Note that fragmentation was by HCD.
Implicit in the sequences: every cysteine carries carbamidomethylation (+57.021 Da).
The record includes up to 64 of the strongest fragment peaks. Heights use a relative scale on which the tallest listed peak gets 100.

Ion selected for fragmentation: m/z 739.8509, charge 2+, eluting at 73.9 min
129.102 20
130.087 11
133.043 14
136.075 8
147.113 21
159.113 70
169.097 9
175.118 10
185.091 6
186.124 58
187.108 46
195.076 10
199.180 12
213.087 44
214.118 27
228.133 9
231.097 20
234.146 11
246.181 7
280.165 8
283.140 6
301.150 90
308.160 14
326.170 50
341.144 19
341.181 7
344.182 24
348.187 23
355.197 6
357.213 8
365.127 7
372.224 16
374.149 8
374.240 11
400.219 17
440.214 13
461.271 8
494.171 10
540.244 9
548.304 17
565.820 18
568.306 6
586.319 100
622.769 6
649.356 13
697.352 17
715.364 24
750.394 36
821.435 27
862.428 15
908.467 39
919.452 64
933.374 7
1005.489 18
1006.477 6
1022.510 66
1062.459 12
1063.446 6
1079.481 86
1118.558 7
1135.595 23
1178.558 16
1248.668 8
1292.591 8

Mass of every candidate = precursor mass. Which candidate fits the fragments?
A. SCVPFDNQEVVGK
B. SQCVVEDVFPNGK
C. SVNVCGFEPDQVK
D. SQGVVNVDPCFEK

The answer is C, SVNVCGFEPDQVK. Compare the matched b and y ions: 1 for A, 1 for B, 14 for C and 1 for D.

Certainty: confident, 99%
Labelled peaks: y1 = 147.11, y2 = 246.18, y3 = 374.24, y5 = 586.32, y6 = 715.36, y7 = 862.43, y8 = 919.45, y9 = 1079.48, y9++ = 540.24, y10 = 1178.56, y11 = 1292.59, b2 = 187.11, b3 = 301.15, b4 = 400.22, y1-H2O = 129.10, y1-NH3 = 130.09, y3-NH3 = 357.21, y5-H2O = 568.31, y6-H2O = 697.35, y9-NH3 = 1062.46, b2-H2O = 169.10, b3-H2O = 283.14, a2 = 159.11, a4 = 372.22, int. PD-CO = 185.09, int. VN-CO = 186.12, int. PD = 213.09, int. VN = 214.12, int. QV = 228.13, int. PDQ = 341.14, int. CGF = 365.13, int. NVC = 374.15, int. PDQV = 440.21, int. CGFE = 494.17, immonium C(cam) = 133.04